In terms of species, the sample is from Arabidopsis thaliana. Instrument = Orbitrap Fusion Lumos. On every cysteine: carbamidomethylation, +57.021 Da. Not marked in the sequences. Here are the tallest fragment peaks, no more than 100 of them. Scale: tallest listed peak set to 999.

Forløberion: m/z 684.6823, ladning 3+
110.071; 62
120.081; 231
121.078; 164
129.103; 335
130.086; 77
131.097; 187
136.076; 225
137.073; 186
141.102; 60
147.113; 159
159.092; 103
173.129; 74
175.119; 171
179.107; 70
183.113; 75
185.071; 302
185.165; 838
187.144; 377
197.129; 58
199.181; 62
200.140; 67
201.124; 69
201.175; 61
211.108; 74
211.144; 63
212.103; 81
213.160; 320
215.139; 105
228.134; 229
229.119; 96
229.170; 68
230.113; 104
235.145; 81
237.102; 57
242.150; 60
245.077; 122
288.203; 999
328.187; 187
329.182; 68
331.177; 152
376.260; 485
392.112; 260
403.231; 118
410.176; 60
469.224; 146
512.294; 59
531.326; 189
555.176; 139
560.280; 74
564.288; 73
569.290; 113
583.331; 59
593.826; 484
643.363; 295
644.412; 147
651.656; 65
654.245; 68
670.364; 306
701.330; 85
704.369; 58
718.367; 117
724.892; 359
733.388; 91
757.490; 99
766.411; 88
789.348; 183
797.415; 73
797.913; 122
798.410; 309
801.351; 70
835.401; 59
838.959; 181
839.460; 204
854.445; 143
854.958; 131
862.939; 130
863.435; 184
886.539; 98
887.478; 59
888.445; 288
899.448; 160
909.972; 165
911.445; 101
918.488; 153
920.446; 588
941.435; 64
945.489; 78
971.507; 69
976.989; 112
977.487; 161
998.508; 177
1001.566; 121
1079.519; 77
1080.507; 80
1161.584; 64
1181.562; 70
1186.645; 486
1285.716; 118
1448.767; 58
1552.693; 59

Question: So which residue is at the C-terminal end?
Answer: That is arginine (R).

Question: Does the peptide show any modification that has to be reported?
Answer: Yes. Modification entry: oxidation on M5.

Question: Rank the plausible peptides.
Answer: {"VLDEM[+15.9949]YVGQDELIKDIR": "99%"}

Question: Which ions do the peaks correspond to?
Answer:
* 136.076 = imm Y
* 175.119 = y1
* 185.165 = a2
* 201.124 = internal-LD-CO
* 213.160 = b2
* 229.119 = internal-LD
* 245.077 = internal-DE
* 288.203 = y2
* 328.187 = b3
* 392.112 = internal-DEM[+15.9949]
* 403.231 = y3
* 410.176 = internal-M[+15.9949]YV
* 531.326 = y4
* 555.176 = internal-DEM[+15.9949]Y
* 593.826 = y10++
* 643.363 = y11++
* 644.412 = y5
* 651.656 = y16+++
* 724.892 = y12++
* 757.490 = y6
* 766.411 = y13-CH4SO++
* 798.410 = y13++
* 862.939 = y14++
* 863.435 = y14++ 13C
* 886.539 = y7
* 888.445 = y15-CH4SO++
* 911.445 = y15-H2O++
* 920.446 = y15++
* 976.989 = y16++
* 977.487 = y16++ 13C
* 1001.566 = y8
* 1186.645 = y10
* 1285.716 = y11
* 1448.767 = y12